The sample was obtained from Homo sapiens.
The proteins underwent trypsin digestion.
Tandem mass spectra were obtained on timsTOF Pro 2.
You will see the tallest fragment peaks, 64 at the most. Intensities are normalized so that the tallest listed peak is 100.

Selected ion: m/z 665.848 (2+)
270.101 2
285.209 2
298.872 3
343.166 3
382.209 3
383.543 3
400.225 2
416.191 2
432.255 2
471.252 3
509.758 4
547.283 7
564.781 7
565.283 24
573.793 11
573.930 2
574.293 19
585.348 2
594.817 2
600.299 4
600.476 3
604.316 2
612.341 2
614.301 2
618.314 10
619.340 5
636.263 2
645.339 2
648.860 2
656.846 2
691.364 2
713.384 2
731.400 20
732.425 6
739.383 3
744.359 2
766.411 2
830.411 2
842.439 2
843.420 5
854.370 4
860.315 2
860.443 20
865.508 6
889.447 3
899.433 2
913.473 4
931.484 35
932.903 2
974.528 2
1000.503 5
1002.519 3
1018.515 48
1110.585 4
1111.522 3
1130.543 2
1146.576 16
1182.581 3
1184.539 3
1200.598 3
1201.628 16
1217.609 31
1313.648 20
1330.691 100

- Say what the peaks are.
  382.209 b4-H2O, 400.225 b4, 432.255 y3, 471.252 b5, 509.758 y9^2, 547.283 y4, 564.781 y10-H2O^2, 565.283 y10-NH3^2, 573.793 y10^2, 600.299 b6, 618.314 y5, 656.846 precursor-H2O^2, 713.384 b7, 731.400 y6, 766.411 b8-H2O, 842.439 y7-H2O, 843.420 y7-NH3, 860.443 y7, 899.433 b9, 913.473 y8-H2O, 931.484 y8, 1000.503 y9-H2O, 1018.515 y9, 1146.576 y10, 1200.598 y11-NH3, 1217.609 y11, 1330.691 precursor

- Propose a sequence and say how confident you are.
  IAQSAELADREK (very high, 99%)

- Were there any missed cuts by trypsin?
  Yes, 1: after R10.

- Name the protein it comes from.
  Microtubule-actin cross-linking factor 1, isoforms 6/7 (MACF1, O94854), residues 1538 to 1549.

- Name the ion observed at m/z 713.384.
  For m/z 713.384, the assignment is b7: the first 7 residues (IAQSAEL), charge 1+.